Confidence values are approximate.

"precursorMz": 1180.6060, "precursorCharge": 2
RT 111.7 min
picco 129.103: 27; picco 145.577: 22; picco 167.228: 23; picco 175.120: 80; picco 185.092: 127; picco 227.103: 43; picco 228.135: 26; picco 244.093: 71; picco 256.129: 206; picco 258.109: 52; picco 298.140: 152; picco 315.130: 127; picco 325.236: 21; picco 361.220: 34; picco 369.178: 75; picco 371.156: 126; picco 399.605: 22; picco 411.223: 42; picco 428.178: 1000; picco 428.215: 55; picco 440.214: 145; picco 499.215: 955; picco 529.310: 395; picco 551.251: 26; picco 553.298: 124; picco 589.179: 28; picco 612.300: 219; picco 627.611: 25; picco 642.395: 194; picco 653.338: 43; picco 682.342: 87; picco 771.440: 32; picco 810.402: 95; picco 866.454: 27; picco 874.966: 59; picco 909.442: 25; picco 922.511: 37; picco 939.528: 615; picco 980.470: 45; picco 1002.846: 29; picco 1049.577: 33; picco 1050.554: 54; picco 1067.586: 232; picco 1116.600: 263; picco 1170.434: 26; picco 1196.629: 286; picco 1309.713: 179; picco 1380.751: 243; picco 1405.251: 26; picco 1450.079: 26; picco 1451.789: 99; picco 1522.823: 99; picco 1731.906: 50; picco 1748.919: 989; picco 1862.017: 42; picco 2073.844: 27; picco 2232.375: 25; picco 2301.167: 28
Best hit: [Acetyl]-AAADGALPEAAALEQPAELPASVR, probability 99%
Elemental formula: C102H166N28O36 | Calculated monoisotopic mass: 2359.2020 Da | Matched intensity: 88% | Bond coverage: 18 of 23 | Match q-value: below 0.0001 | Precursor neutral mass: 2359.197 Da | Residues the ladder does not order: A1-A2, P8-E9, P16-A17, P20-A21, S22-V23
Peak identities:
picco 129.103: 27 = none; picco 145.577: 22 = none; picco 167.228: 23 = none; picco 175.120: 80 = y1; picco 185.092: 127 = b2; picco 227.103: 43 = int PE; picco 228.135: 26 = a3; picco 244.093: 71 = int ADG; picco 256.129: 206 = b3; picco 258.109: 52 = int EQ; picco 298.140: 152 = int PEA; picco 315.130: 127 = int AADG; picco 325.236: 21 = none; picco 361.220: 34 = y3; picco 369.178: 75 = int PEAA; picco 371.156: 126 = b4; picco 399.605: 22 = none; picco 411.223: 42 = int ALPE; picco 428.178: 1000 = b5; picco 428.215: 55 = none; picco 440.214: 145 = int PEAAA; picco 499.215: 955 = b6; picco 529.310: 395 = y5; picco 551.251: 26 = none; picco 553.298: 124 = int PEAAAL; picco 589.179: 28 = none; picco 612.300: 219 = b7; picco 627.611: 25 = none; picco 642.395: 194 = y6; picco 653.338: 43 = none; picco 682.342: 87 = none; picco 771.440: 32 = y7; picco 810.402: 95 = none; picco 866.454: 27 = y17-NH3²⁺; picco 874.966: 59 = y17²⁺; picco 909.442: 25 = none; picco 922.511: 37 = none; picco 939.528: 615 = y9; picco 980.470: 45 = b11; picco 1002.846: 29 = none; picco 1049.577: 33 = y10-H2O; picco 1050.554: 54 = y10-NH3; picco 1067.586: 232 = y10; picco 1116.600: 263 = none; picco 1170.434: 26 = none; picco 1196.629: 286 = y11; picco 1309.713: 179 = y12; picco 1380.751: 243 = y13; picco 1405.251: 26 = none; picco 1450.079: 26 = none; picco 1451.789: 99 = y14; picco 1522.823: 99 = y15; picco 1731.906: 50 = y17-NH3; picco 1748.919: 989 = y17; picco 1862.017: 42 = y18; picco 2073.844: 27 = none; picco 2232.375: 25 = none; picco 2301.167: 28 = none

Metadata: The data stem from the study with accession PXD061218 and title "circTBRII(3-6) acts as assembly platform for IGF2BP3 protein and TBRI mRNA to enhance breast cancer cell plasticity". The sample analysed here came from Homo sapiens. Sample conditions: strain: MDA-MB-231; material: cell lysate; extract: RNA pull-down with biotinylated antisense probe, on-bead tryptic digest. Enzyme used for proteolysis: trypsin. Tandem mass spectra were obtained on Orbitrap Exploris 480 by means of HCD fragmentation.